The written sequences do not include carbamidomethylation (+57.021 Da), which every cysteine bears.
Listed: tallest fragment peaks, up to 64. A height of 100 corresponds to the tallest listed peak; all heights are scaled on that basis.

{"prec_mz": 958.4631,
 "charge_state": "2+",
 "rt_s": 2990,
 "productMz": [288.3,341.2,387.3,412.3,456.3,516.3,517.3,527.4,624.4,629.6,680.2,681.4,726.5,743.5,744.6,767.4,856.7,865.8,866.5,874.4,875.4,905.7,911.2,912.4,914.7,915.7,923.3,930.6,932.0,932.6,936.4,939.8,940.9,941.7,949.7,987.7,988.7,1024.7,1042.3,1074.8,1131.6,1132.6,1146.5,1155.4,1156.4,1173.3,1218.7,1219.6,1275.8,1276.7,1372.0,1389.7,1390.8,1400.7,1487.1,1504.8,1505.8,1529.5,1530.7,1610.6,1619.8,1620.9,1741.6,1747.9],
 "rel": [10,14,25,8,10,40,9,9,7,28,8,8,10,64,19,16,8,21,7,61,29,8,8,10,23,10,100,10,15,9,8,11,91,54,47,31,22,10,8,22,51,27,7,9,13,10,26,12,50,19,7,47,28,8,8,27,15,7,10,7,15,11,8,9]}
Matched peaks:
| m/z | ion |
|---|---|
| 288.3 | y2 |
| 387.3 | y3 |
| 516.3 | y4 |
| 743.5 | y6 |
| 874.4 | y7 |
| 987.7 | y8 |
| 1074.8 | y9 |
| 1131.6 | y10 |
| 1218.7 | y11 |
| 1275.8 | y12 |
| 1389.7 | y13 |
| 1504.8 | y14 |
| 1619.8 | y15 |
| 1747.9 | y17 |
| 923.3 | y18(2+) |
| 412.3 | b5 |
| 527.4 | b6 |
| 1400.7 | b15 |
| 1529.5 | b16 |
| 726.5 | y6-NH3 |
| 624.4 | b7-NH3 |
| 680.2 | b8-H2O |
| 681.4 | b8-NH3 |
| 767.4 | b9-H2O |
| 912.4 | b11-NH3 |
| 1155.4 | b13-H2O |
| 1610.6 | b17-H2O |
| 629.6 | y5 or y12-H2O(2+) |
| 949.7 | precursor-H2O(2+) |
| 517.3 | y4 iso1 |
| 744.6 | y6 iso1 |
| 875.4 | y7 iso1 |
| 988.7 | y8 iso1 |
| 1132.6 | y10 iso1 |
| 1219.6 | y11 iso1 |
| 1276.7 | y12 iso1 |
| 1390.8 | y13 iso1 |
| 1505.8 | y14 iso1 |
| 1620.9 | y15 iso1 |
Suggested sequence: APGADDNGSGSLMNLEVLR
Assignment confidence: 0.99
Close rivals: none
Modified residues: none | Chemical formula: C78H130N24O30S | Mass error: +0.6 ppm | Matched intensity: 71% | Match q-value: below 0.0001 | Precursor neutral mass: 1914.912 Da | Residues the ladder does not order: G3-A4, N14-L15, L18-R19

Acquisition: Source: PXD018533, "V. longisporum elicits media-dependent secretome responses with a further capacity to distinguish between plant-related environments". Species sampled: Verticillium longisporum. The study compares the secreted proteins (exoproteome) of the vascular plant pathogen Verticillium longisporum grown in different media, including non-plant media, pectin-rich simulated xylem medium and xylem sap extracted from Brassica napus. Pre-grown mycelium was shifted into each medium for four days, and supernatant proteins were analysed by gel-based label-free LC-MS/MS. Conditions of this sample: strain: Vl43; material: culture supernatant (exoproteome); medium: simulated xylem medium; time: 4 days in test medium after 4 days pre-culture. Enzymatic digestion was performed using trypsin. Spectra were acquired by CID fragmentation; the instrument was LTQ Orbitrap Velos. MS2 resolution: low (0.5 m/z tolerance).